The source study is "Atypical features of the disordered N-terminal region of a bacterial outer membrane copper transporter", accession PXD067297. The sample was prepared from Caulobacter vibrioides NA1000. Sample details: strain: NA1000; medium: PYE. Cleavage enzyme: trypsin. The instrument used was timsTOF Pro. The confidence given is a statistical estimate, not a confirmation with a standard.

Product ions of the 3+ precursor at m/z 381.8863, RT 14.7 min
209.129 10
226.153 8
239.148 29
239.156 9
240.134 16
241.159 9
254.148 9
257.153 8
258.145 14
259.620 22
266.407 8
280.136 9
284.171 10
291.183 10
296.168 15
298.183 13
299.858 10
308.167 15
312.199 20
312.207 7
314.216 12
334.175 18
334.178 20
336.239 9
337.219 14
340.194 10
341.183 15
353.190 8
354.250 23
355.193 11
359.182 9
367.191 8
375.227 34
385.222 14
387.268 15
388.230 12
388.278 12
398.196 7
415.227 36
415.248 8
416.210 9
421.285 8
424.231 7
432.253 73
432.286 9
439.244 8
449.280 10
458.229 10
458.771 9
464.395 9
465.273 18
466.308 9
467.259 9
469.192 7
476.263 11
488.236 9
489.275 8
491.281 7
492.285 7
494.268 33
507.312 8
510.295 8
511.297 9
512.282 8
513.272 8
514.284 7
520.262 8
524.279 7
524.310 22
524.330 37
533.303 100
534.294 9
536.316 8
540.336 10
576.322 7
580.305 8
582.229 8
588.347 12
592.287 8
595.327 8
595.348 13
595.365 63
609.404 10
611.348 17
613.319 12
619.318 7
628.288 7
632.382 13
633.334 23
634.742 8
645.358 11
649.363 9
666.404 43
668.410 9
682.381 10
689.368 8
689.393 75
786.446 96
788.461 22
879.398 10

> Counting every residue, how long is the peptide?
Peptide length = 11 residues.

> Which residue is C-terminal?
R = arginine.

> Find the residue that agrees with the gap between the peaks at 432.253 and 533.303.
Gap of 101.050 observed, consistent with residue mass 101.048 for threonine (T).

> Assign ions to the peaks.
432.25 y4+ | 533.30 y5+ +T | 689.39 y7+ +GV | 786.45 y8+ +P | 512.28 b5+ | 611.35 b6+ +V | 415.23 y4-NH3+ | 340.19 b3-H2O+ | 341.18 b3-NH3+ | 494.27 b5-H2O+ | 476.26 b10-H2O++ | 240.13 internal GVT-H2O | 254.15 internal PGV | 258.15 internal GVT

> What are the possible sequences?
TQKPGVTGTVR (prob. 99%)

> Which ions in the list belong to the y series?
y4, y5, y7 and y8.

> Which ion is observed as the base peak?
It is y5+ at m/z 533.303: the last 5 residues (TGTVR), charge 1+.